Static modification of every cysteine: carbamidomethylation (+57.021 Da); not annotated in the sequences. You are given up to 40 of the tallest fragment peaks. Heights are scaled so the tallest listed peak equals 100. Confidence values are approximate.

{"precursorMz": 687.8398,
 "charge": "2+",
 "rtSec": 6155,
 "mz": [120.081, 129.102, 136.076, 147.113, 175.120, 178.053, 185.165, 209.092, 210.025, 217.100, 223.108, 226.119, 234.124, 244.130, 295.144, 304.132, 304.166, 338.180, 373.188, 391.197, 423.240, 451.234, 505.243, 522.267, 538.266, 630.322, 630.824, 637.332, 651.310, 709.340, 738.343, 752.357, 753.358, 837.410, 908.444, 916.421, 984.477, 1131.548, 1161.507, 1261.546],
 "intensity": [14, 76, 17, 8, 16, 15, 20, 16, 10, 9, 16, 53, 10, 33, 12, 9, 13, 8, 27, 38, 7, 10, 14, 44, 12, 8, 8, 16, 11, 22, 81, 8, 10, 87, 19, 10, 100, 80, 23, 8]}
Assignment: DKFFVSEPSYR (prob. 99%)
Error: +2.5 ppm
Cleavages seen: 9 of 10
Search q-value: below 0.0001
Residues whose order the peaks leave open: P8-S9
Fragment ions: y8+ at 984.477 | y7+ at 837.410 | y6+ at 738.343 | y9+ at 1131.548 | b2-H2O+ at 226.119 | y4+ at 522.267 | b3+ at 391.197 | b2+ at 244.130 | b3-H2O+ at 373.188 | Y immonium at 136.076 | y1+ at 175.120 | b5+ at 637.332 | F immonium at 120.081 | y4-NH3+ at 505.243 | b4+ at 538.266 | int. FF at 295.144 | y5+ at 651.310 | y10++ isotope at 630.824 | y10++ at 630.322 | y2+ at 338.180 | int. KFF at 423.240

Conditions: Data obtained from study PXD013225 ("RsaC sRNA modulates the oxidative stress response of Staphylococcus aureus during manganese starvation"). The sample is from Staphylococcus aureus. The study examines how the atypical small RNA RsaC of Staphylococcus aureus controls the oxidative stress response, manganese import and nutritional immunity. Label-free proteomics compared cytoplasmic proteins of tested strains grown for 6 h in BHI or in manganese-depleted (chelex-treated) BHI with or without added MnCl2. Recorded for this sample: material: cytoplasmic proteins; method: label-free nanoLC-MS/MS. Digestion protease: trypsin.